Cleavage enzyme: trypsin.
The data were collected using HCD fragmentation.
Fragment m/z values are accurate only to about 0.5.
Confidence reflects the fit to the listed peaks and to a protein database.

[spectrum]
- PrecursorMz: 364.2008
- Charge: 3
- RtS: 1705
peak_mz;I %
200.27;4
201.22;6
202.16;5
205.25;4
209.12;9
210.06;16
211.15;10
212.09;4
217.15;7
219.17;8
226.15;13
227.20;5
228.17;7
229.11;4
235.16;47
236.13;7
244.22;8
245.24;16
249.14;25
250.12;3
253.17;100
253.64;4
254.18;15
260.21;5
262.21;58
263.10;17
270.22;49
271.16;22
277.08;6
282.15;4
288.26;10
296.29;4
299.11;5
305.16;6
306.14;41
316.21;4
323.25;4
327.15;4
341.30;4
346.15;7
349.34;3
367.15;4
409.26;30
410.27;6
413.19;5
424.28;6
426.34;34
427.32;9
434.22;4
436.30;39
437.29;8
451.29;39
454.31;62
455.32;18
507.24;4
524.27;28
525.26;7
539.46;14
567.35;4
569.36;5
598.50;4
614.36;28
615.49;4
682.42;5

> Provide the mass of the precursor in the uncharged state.
1089.581 Da, obtained as 3 × (m/z − 1.00728).

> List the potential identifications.
LRPSLDFDK [confident]

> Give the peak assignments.
- 244.22: y2-18
- 245.24: y2-17
- 253.17: b2-17
- 262.21: y2
- 270.22: b2
- 409.26: y3
- 410.27: y3 M+1
- 454.31: b4
- 455.32: b4 M+1
- 524.27: y4
- 525.26: y4 M+1
- 567.35: b5
- 682.42: b6

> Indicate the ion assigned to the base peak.
m/z: 253.17 | Ion: b2-17 | Description: the first 2 residues (LR), charge 1+ after loss of ammonia

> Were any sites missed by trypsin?
None.

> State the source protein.
Protein FAM53C (FAM53C, Q9NYF3), residues 296 to 304.

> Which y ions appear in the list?
y2, y3 and y4.